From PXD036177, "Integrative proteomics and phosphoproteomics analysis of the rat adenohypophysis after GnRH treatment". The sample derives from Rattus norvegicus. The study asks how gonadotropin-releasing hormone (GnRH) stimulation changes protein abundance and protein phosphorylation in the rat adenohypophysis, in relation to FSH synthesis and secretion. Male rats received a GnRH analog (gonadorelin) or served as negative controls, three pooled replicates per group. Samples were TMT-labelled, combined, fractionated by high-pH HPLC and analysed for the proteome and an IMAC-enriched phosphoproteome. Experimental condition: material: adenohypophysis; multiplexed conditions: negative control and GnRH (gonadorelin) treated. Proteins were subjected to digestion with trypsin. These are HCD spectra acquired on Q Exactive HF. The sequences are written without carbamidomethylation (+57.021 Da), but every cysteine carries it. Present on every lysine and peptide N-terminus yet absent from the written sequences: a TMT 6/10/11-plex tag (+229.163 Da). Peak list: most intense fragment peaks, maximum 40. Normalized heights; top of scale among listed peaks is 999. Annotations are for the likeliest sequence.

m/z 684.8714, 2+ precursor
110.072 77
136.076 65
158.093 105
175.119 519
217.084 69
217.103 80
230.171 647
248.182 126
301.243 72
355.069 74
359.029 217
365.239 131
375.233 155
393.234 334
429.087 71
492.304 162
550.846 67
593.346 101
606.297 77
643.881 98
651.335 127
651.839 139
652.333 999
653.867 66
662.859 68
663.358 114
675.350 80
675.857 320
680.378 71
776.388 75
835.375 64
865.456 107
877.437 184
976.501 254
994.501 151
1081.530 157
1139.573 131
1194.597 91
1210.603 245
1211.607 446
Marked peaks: y1 at 175.12 | y3 at 375.23 | y7 at 776.39 | y8 at 877.44 | y9 at 976.50 | b1 at 393.23 | b2 at 492.30 | b3 at 593.35 | b4 at 680.38 | b6 at 865.46 | b7 at 994.50 | b8 at 1081.53 | y1-NH3 at 158.09 | a1 at 365.24 | p-H2O²⁺ at 675.86 | immonium Y at 136.08 | cleaved tag at 230.17
Top hit: YVTSGQESLR
How sure: almost certain
Mods: only the fixed ones
Elemental formula: C56[13C]4H98N15[15N]O20
Theoretical neutral mass: 1367.7248 Da
Intensity explained: 50%
Observed mass: 1367.728 Da